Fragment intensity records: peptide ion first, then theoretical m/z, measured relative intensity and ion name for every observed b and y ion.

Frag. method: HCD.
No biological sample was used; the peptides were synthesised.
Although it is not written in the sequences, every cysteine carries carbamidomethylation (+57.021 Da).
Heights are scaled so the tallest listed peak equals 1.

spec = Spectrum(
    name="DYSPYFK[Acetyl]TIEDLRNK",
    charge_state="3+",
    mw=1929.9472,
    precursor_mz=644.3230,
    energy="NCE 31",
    mzs=[1468.779,1305.716,1158.648,988.542,887.495,826.936,783.420,774.410,734.893,653.362,645.368,579.828,530.341,417.257,387.709,366.130,323.188,279.098,265.674,261.156,147.113],
    intensities=[0.050,0.190,0.210,0.410,0.200,0.670,1.000,0.400,0.330,0.400,0.160,0.120,0.320,0.070,0.020,0.110,0.020,0.420,0.060,0.030,0.030],
    assignment=["y11","y10","y9","y8","y7","y13 2+","y12 2+","y6","y11 2+","y10 2+","y5","y9 2+","y4","y3","y6 2+","b3","y5 2+","b2","y4 2+","y2","y1"]
)

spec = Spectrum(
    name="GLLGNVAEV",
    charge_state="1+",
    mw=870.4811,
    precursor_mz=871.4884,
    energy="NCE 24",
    mzs=[754.409,701.383,625.367,588.299,554.330,531.277,455.261,417.234,341.218,318.166,284.197,247.129],
    intensities=[0.857,0.300,0.414,0.171,1.000,0.071,0.229,0.043,0.029,0.043,0.043,0.014],
    assignment=["b8","y7","b7","y6","b6","y5","b5","y4","b4","y3","b3","y2"]
)

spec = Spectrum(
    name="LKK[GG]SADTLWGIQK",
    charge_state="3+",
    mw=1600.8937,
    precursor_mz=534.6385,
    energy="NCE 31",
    mzs=[1214.653,1118.584,971.552,960.515,858.468,845.488,757.420,744.912,744.440,728.401,680.865,664.372,642.393,631.356,607.830,579.319,571.356,486.280,484.324,445.277,429.738,388.255,379.214,372.724,316.182,275.171,242.186,147.113],
    intensities=[0.010,0.010,0.140,0.030,0.230,0.060,0.080,0.050,0.200,0.010,0.020,0.010,0.050,1.000,0.040,0.020,0.020,0.050,0.030,0.490,0.140,0.060,0.070,0.040,0.090,0.130,0.030,0.080],
    assignment=["b10","y10","b8","y8","b7","y7","b6","y12 2+","y6","b12 2+","y11 2+","b11 2+","b5","y5","b10 2+","b9 2+","b4","b8 2+","b3","y4","b7 2+","y3","b6 2+","y6 2+","y5 2+","y2","b2","y1"]
)

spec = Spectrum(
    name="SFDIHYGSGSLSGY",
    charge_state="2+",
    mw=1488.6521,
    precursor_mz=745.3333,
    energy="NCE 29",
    mzs=[1308.585,1255.559,1251.564,1164.532,1140.532,1051.448,1027.448,964.416,907.394,890.389,820.362,763.341,727.326,654.796,626.286,600.278,526.228,463.219,439.219,350.135,326.135,239.103,235.108,182.081],
    intensities=[0.080,0.080,0.170,0.220,0.020,0.400,0.060,0.100,0.080,0.040,0.080,0.250,0.060,0.040,0.060,0.270,0.040,0.030,0.040,0.170,0.380,0.730,0.100,1.000],
    assignment=["b13","y12","b12","b11","y11","b10","y10","b9","b8","y9","b7","b6","y8","b13 2+","b12 2+","b5","b10 2+","b4","y4","b3","y3","y2","b2","y1"]
)

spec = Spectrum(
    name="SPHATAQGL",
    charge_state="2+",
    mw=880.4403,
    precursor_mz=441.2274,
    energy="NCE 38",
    mzs=[750.353,693.331,565.273,494.236,393.188,322.151,283.140,247.622,189.123,185.092,132.102],
    intensities=[0.020,0.020,0.140,0.210,0.250,0.320,0.040,0.020,0.670,0.060,1.000],
    assignment=["b8","b7","b6","b5","b4","b3","b6 2+","b5 2+","y2","b2","y1"]
)

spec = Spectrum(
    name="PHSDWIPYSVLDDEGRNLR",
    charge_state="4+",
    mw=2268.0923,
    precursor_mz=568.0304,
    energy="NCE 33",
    mzs=[859.438,767.386,744.411,736.341,718.860,637.328,623.257,615.369,593.812,544.278,511.927,487.736,437.178,430.223,372.709,322.151,312.132,308.188,235.119,175.119],
    intensities=[0.030,1.000,0.060,0.240,0.480,0.740,0.410,0.020,0.150,0.180,0.120,0.060,0.160,0.160,0.180,0.030,0.040,0.040,0.150,0.060],
    assignment=["y7","y13 2+","y6","b6","y12 2+","y11 2+","b5","y5","y10 2+","y9 2+","y13 3+","y8 2+","b4","y7 2+","y6 2+","b3","b5 2+","y5 2+","b2","y1"]
)

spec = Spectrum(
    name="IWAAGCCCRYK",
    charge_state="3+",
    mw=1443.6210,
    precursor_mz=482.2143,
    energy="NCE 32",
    mzs=[1145.465,1074.428,1003.391,946.369,786.339,666.276,626.308,573.236,537.718,502.199,473.688,466.277,393.673,371.208,310.176,300.171,147.113],
    intensities=[0.060,0.160,0.250,0.070,0.170,0.270,0.100,1.000,0.600,0.530,0.140,0.040,0.030,0.020,0.040,0.120,0.080],
    assignment=["y9","y8","y7","y6","y5","y10 2+","y4","y9 2+","y8 2+","y7 2+","y6 2+","y3","y5 2+","b3","y2","b2","y1"]
)

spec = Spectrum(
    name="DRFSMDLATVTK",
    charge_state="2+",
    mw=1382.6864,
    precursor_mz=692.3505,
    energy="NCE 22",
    mzs=[1237.588,1136.541,1112.566,1037.472,965.497,936.424,865.387,752.303,747.425,634.837,632.398,619.298,568.774,519.314,519.240,448.277,347.229,272.135,248.160,147.113],
    intensities=[0.100,0.250,0.040,0.120,0.020,0.080,0.040,0.270,0.020,1.000,0.290,0.120,0.020,0.030,0.080,0.080,0.080,0.020,0.310,0.100],
    assignment=["b11","b10","y10","b9","y9","b8","b7","b6","y7","y11 2+","y6","b11 2+","b10 2+","y5","b9 2+","y4","y3","b2","y2","y1"]
)

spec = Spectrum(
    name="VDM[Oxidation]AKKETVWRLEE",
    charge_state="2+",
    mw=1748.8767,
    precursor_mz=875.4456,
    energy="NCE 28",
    mzs=[1317.716,1189.621,1061.526,932.484,831.436,825.911,801.919,768.398,737.398,732.367,694.880,689.365,680.856,659.362,433.175,362.138],
    intensities=[0.143,0.714,0.571,0.428,0.143,0.143,0.428,1.000,0.143,0.286,0.143,0.143,0.143,0.286,0.286,0.286],
    assignment=["y10","y9","y8","y7","y6","y13 2+","b13 2+","y12 2+","b12 2+","y5","y11 2+","b6","b11 2+","y10 2+","b4","b3"]
)

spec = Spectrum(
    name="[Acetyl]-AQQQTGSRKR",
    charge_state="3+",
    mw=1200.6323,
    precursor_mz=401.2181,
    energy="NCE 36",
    mzs=[544.800,480.770,416.741,352.712,303.214,302.188,273.677,242.114,175.119],
    intensities=[0.750,1.000,0.850,0.860,0.190,0.460,0.140,0.170,0.970],
    assignment=["y9 2+","y8 2+","y7 2+","y6 2+","y2","y5 2+","y4 2+","b2","y1"]
)

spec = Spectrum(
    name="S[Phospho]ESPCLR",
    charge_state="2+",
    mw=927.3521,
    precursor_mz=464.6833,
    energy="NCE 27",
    mzs=[761.361,632.318,545.286,448.234,384.080,316.663,297.048,288.203,273.147,175.119],
    intensities=[0.010,0.410,1.000,0.200,0.090,0.090,0.110,0.110,0.210,0.180],
    assignment=["y6","y5","y4","y3","b3","y5 2+","b2","y2","y4 2+","y1"]
)

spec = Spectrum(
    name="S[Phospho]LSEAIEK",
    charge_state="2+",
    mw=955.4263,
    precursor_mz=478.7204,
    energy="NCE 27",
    mzs=[789.435,676.351,589.319,460.277,389.239,368.122,338.679,281.090,276.155,147.113],
    intensities=[0.040,1.000,0.260,0.390,0.150,0.030,0.020,0.090,0.320,0.650],
    assignment=["y7","y6","y5","y4","y3","b3","y6 2+","b2","y2","y1"]
)